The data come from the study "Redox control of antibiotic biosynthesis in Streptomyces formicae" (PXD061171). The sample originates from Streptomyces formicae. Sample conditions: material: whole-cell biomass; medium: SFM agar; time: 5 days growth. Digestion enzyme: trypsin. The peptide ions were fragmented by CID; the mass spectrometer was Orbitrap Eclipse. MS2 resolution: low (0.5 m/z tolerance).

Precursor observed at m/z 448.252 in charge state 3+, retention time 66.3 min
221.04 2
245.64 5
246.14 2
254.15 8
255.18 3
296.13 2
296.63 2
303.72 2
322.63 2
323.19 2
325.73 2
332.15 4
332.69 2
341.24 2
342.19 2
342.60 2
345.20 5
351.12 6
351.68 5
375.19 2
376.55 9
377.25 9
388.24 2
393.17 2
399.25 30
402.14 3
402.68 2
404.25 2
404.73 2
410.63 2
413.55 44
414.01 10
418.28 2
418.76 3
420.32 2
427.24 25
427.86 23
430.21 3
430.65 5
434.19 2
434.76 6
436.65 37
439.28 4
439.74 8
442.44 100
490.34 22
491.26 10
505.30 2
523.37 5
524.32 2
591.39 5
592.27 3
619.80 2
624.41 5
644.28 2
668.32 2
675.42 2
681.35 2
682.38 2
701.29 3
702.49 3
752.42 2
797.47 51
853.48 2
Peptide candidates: {"[TMTpro]-AFTGATPAFR": "almost certain, 99%"}
Mods: a TMTpro tag on the N-terminus; Calculated mass: 1341.7366 Da; Explained intensity: 35%; Bonds covered: 4 of 9; Species: Streptomyces formicae; Peptide ends: one end was not made by the enzyme; Order not fixed by the main ion series: A1-F2, G4-A5, P7-R10
Fragment ions: 376.55: b5²⁺ | 427.24: b6²⁺ | 442.44: prec-H2O³⁺ | 490.34: y4 | 491.26: y4 M+1 | 523.37: b2 | 591.39: y5 | 624.41: b3 | 752.42: b5 | 853.48: b6